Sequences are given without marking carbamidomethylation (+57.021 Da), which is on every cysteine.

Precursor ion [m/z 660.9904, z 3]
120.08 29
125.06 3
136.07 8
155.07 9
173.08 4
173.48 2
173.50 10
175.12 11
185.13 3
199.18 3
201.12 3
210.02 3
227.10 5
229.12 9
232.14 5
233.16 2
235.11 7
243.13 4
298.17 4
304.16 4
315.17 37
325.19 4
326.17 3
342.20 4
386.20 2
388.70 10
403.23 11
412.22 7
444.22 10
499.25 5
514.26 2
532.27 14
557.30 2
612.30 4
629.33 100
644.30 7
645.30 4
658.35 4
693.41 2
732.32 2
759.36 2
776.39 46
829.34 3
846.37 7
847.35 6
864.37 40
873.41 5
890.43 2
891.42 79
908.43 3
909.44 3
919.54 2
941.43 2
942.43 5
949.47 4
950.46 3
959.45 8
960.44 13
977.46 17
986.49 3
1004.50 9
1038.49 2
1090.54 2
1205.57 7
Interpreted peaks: 629.33 = y5; 891.42 = y7; 776.39 = y6; 864.37 = b8; 315.17 = y5²⁺; 120.08 = Imm-F; 977.46 = b9; 532.27 = y4; 960.44 = b9-NH3; 403.23 = y3; 175.12 = y1; 388.70 = y6²⁺; 1004.50 = y8; 229.12 = int. DL; 959.45 = b9-H2O; 136.07 = Imm-Y; 412.22 = b4; 846.37 = b8-H2O; 644.30 = b6-H2O; 1205.57 = b11; 847.35 = b8-NH3; 227.10 = int. PE; 873.41 = y7-H2O; 499.25 = b5; 612.30 = y5-NH3; 325.19 = int. PLN; 342.20 = int. DLI; 298.17 = b3; 304.16 = y2; 645.30 = b6-NH3; 201.12 = int. DL-CO; 986.49 = y8-H2O; 326.17 = int. PEV; 514.26 = y4-H2O; 890.43 = y15-NH3²⁺; 386.20 = y3-NH3; 732.32 = b7-NH3; 1090.54 = b10
Peptide call: SPLNSYSDLIDFPEVER (very high)
Bonds covered: 12 of 16
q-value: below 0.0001

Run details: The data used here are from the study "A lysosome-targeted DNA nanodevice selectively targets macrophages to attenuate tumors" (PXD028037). Organism: Mus musculus. Digest: trypsin. Mass spectrometer Orbitrap Fusion Lumos, fragmentation HCD.